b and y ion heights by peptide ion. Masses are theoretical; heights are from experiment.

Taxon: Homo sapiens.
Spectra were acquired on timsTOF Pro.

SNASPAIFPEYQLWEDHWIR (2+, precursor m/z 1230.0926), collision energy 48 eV
360.151 = 65 = b4,
528.241 = 69 = b6,
611.341 = 80 = y4,
641.325 = 38 = b7,
726.368 = 86 = y5,
788.394 = 100 = b8,
855.411 = 38 = y6

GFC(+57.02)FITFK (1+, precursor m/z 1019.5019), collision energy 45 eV
294.181 = 45 = y2,
365.128 = 10 = b3,
395.229 = 100 = y3,
508.313 = 23 = y4,
512.196 = 63 = b4,
625.280 = 22 = b5,
655.381 = 22 = y5,
726.328 = 37 = b6,
815.412 = 10 = y6,
873.396 = 43 = b7

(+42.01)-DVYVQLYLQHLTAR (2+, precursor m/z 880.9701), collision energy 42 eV
246.156 = 27 = y2,
257.113 = 65 = b2,
347.204 = 75 = y3,
420.177 = 53 = b3,
460.288 = 33 = y4,
519.245 = 73 = b4,
597.347 = 100 = y5,
647.304 = 20 = b5,
725.405 = 65 = y6,
760.388 = 47 = b6,
838.489 = 35 = y7,
923.451 = 21 = b7,
1001.553 = 79 = y8,
1036.535 = 11 = b8,
1114.637 = 33 = y9,
1164.594 = 9 = b9,
1242.695 = 27 = y10,
1301.652 = 5 = b10,
1341.764 = 4 = y11,
1504.827 = 17 = y12

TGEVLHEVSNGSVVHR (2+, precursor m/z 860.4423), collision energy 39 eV
387.187 = 88 = b4,
597.347 = 68 = y5,
654.368 = 35 = y6,
766.373 = 97 = b7,
768.411 = 84 = y7,
855.443 = 51 = y8,
865.441 = 57 = b8,
954.512 = 100 = y9,
1083.554 = 47 = y10,
1333.697 = 35 = y12

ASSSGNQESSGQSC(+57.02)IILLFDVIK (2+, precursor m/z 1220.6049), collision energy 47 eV
474.292 = 19 = y4,
621.361 = 39 = y5,
632.263 = 100 = b7,
734.445 = 31 = y6,
761.306 = 7 = b8,
847.529 = 46 = y7,
848.338 = 9 = b9,
935.370 = 16 = b10,
960.613 = 28 = y8,
1073.697 = 31 = y9,
1207.482 = 54 = b13,
1505.840 = 14 = y13,
1592.872 = 31 = y14

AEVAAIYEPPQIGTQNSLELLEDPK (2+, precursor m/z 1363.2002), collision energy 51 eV
244.166 = 62 = y2,
300.155 = 12 = b3,
359.193 = 53 = y3,
371.193 = 28 = b4,
442.230 = 100 = b5,
488.235 = 53 = y4,
555.314 = 52 = b6,
601.319 = 12 = y5,
718.377 = 63 = b7,
847.420 = 99 = b8,
944.472 = 51 = b9,
1043.562 = 64 = y9,
1285.663 = 25 = y11

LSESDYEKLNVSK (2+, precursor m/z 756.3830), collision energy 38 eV
330.166 = 71 = b3,
333.213 = 66 = y3,
447.256 = 100 = y4,
532.225 = 30 = b5,
560.340 = 48 = y5,
688.435 = 16 = y6,
817.478 = 71 = y7,
824.331 = 80 = b7,
980.541 = 80 = y8,
1065.510 = 60 = b9,
1095.568 = 29 = y9,
1179.553 = 12 = b10,
1182.600 = 38 = y10,
1311.643 = 28 = y11,
1365.653 = 34 = b12,
1398.675 = 60 = y12

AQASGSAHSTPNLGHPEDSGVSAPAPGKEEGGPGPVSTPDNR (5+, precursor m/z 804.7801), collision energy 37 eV
289.162 = 20 = y2,
404.189 = 72 = y3,
415.194 = 19 = b5,
443.225 = 70 = y8²⁺,
501.242 = 52 = y4,
502.226 = 51 = b6,
520.262 = 48 = y10²⁺,
555.252 = 21 = b12²⁺,
602.289 = 100 = y5,
640.305 = 65 = b14²⁺,
689.321 = 52 = y6,
706.326 = 68 = y14²⁺,
710.322 = 26 = b8,
788.390 = 25 = y7,
797.354 = 37 = b9,
798.884 = 48 = y16²⁺,
847.411 = 57 = y17²⁺,
882.929 = 38 = y18²⁺,
885.442 = 25 = y8,
898.401 = 54 = b10,
931.456 = 54 = y19²⁺,
942.464 = 47 = y9,
951.422 = 79 = b20²⁺,
966.974 = 40 = y20²⁺,
1000.956 = 50 = b21²⁺,
1010.490 = 27 = y21²⁺,
1039.517 = 31 = y10,
1044.473 = 16 = b22²⁺,
1079.991 = 16 = b23²⁺,
1096.538 = 25 = y11,
1164.036 = 54 = b25²⁺,
1279.603 = 8 = b14,
1411.645 = 9 = y14,
1416.661 = 18 = b15

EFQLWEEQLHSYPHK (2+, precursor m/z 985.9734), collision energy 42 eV
284.172 = 47 = y2,
381.224 = 59 = y3,
405.177 = 100 = b3,
518.261 = 53 = b4,
544.288 = 47 = y4,
631.320 = 51 = y5,
881.463 = 84 = y7,
1009.521 = 55 = y8,
1267.607 = 70 = y10

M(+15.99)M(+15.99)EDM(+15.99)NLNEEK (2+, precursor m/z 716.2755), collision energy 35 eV
276.155 = 78 = y2,
295.078 = 42 = b2,
405.198 = 71 = y3,
424.121 = 71 = b3,
519.241 = 48 = y4,
539.148 = 100 = b4,
632.325 = 53 = y5,
746.368 = 61 = y6,
800.226 = 57 = b6,
893.403 = 62 = y7,
913.310 = 73 = b7,
1008.430 = 56 = y8,
1027.353 = 13 = b8,
1137.473 = 55 = y9,
1284.508 = 13 = y10

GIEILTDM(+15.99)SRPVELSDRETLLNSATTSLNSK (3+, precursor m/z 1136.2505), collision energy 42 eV
348.188 = 12 = y3,
413.239 = 8 = b4,
548.304 = 7 = y5,
649.352 = 8 = y6,
742.398 = 7 = b7,
817.939 = 15 = y15²⁺,
821.436 = 5 = y8,
1022.511 = 2 = y10,
1135.595 = 15 = y11,
1136.578 = 100 = b20²⁺